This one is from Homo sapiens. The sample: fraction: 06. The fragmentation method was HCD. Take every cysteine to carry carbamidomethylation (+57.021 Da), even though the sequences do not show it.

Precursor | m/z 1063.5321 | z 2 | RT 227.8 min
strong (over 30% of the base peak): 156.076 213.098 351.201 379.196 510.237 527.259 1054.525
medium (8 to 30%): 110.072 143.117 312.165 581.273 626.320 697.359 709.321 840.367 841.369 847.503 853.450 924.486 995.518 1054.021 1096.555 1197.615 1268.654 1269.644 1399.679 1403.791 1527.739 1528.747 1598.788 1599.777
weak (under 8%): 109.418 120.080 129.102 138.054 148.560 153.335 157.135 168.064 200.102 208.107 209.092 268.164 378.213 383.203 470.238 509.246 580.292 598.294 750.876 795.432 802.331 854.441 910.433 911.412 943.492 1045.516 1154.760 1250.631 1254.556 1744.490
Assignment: QPGLMAQMATTAAGVAVGSAVGH isolated at M+1 (prob. 90%)
Mods: none; Formula: C89H149N27O29S2; Calculated mass: 2124.0456 Da
Fragment matches: 110.07 = imm H, 156.08 = y1, 200.10 = internal AQ, 208.11 = b2-H2O, 209.09 = b2-NH3, 213.10 = y2, 268.16 = internal PGL, 312.17 = y3, 378.21 = b4-H2O, 379.20 = b4-NH3, 383.20 = y4, 470.24 = y5, 509.25 = b5-H2O, 510.24 = b5-NH3, 527.26 = b5, 580.29 = b6-H2O, 581.27 = b6-NH3, 598.29 = b6, 626.32 = y7, 697.36 = y8, 709.32 = b7-NH3, 840.37 = b8-NH3, 841.37 = b8-NH3 13C, 853.45 = y10, 910.43 = b9-H2O, 911.41 = b9-NH3, 924.49 = y11, 995.52 = y12, 1054.02 = precursor-H2O++, 1054.53 = precursor-NH3++, 1096.56 = y13, 1197.62 = y14, 1250.63 = y15-H2O, 1268.65 = y15, 1399.68 = y16, 1527.74 = y17, 1528.75 = y17 13C, 1598.79 = b17